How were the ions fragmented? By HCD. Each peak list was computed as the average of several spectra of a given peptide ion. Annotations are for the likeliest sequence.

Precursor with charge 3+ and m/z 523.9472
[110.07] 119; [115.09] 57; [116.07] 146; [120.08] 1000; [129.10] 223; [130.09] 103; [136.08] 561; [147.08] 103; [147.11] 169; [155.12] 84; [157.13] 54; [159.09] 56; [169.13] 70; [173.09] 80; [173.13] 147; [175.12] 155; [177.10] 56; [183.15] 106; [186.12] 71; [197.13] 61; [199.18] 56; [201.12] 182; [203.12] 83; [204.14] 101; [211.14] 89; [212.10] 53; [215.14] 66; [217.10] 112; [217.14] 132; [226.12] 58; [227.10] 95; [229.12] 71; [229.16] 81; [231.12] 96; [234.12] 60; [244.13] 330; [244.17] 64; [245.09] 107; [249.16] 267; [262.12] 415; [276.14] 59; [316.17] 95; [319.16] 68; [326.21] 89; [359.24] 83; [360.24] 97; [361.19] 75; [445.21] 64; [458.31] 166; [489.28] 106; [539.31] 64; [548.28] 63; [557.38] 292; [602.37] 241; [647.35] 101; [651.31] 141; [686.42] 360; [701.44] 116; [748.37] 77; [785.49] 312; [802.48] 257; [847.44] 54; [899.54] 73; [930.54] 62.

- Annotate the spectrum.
  imm. F	120.08
imm. Y	136.08
a2	249.16
y7	802.48
y5	602.37
y1-H2O	129.10
y1	147.11
y6	701.44
y4	489.28
y1-NH3	130.09
y11²⁺	647.35
y3	360.24
y9²⁺	539.31
y8	930.54

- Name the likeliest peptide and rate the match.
  LYTDFQTVLEGRK (confidence 0.99)

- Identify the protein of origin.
  ABC transporter ATP-binding/permease protein YojI (yojI, P33941), residues 185 to 197.